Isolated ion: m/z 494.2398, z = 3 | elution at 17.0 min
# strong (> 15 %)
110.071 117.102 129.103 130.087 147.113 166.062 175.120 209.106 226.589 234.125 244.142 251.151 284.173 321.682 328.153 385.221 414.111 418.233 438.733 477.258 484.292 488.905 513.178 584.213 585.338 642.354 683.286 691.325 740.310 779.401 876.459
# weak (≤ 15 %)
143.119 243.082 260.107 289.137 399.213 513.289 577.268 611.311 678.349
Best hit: VC[+57.0215]HAHPTMSEALK
Confidence in the match: 50%
Not ruled out: VC[+57.0215]HAHPTMSEAIK [50%]
Precursor neutral mass: 1479.698 Da
Peak labels for the first candidate:
immonium H	110.071
y1	147.113
y1-H2O	129.103
y1-NH3	130.087
y8	876.459
y12(2+)	691.325
y8(2+)	438.733
y7	779.401
b2	260.107
y11(2+)	611.311
y6	678.349

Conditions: The material is from Arabidopsis thaliana. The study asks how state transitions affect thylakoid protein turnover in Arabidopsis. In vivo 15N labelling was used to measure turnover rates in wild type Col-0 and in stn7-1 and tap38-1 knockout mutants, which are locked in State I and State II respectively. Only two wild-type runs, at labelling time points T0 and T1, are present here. Experimental condition: strain: Col-0; genotype: wild type; treatment: 15N metabolic labelling. The enzyme used for digestion was trypsin. Mass spectrometer: Orbitrap Exploris 240. Fragmentation method: HCD.